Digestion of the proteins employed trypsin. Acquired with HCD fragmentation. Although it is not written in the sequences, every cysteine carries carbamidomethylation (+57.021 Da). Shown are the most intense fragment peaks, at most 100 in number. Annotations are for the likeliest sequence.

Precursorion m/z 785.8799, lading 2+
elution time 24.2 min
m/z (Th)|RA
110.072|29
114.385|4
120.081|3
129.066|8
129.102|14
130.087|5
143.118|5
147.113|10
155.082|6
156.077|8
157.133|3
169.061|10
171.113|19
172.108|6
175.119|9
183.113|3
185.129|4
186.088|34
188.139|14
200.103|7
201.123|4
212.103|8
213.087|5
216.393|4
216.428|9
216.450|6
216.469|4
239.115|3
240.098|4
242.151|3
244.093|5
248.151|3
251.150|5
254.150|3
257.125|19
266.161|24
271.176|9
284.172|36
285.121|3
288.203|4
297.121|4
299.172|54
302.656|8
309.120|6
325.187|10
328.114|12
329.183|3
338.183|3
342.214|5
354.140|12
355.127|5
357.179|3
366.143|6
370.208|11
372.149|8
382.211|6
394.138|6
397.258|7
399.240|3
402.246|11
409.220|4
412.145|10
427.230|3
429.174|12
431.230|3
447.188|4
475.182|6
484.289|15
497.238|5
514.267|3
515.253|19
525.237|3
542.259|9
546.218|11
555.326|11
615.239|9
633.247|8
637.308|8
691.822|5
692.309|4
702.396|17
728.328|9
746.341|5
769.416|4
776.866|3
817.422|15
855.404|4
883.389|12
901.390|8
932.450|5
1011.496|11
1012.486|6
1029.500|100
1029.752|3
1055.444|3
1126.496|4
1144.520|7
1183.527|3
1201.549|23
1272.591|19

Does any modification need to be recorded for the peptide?
None.

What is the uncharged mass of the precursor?
It is 1569.745 Da, since (m/z − 1.00728) × 2 gives that value.

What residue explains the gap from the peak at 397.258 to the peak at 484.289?
Observed difference: 87.031. Matching residue: serine (S). Residue mass: 87.032.

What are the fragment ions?
110.072 imm H, 120.081 imm F, 129.066 int(AG), 129.102 y1-H2O, 130.087 y1-NH3, 143.118 a2, 147.113 y1, 171.113 b2, 172.108 int(QA-CO), 183.113 int(SI-H2O), 186.088 int(GQ), 200.103 int(QA), 201.123 int(SI), 213.087 int(DP), 244.093 int(AGD), 251.150 int(IH), 257.125 int(GQA), 266.161 y2-H2O, 271.176 a3, 284.172 y2, 299.172 b3, 328.114 int(DPD), 338.183 int(SIH), 342.214 a4, 370.208 b4, 372.149 int(QAGD), 397.258 y3, 409.220 y7++, 427.230 b5, 475.182 int(PDDF), 484.289 y4, 515.253 y9++, 525.237 b6-NH3, 542.259 b6, 546.218 int(PDDFA), 555.326 y5, 691.822 y13-H2O++, 692.309 y13-NH3++, 702.396 y6, 817.422 y7, 932.450 y8, 1011.496 y9-H2O, 1012.486 y9-NH3, 1029.500 y9, 1144.520 y10, 1201.549 y11, 1272.591 y12

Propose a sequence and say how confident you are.
IGQAGDPDDFASIHK
Conf.: 99%

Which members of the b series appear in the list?
b2, b3, b4, b5 and b6.

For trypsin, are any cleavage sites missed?
No, none.

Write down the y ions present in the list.
y1, y2, y3, y4, y5, y6, y7, y8, y9, y10, y11 and y12.

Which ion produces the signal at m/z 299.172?
m/z 299.172 is assigned as b3, that is, the first 3 residues (IGQ), charge 1+.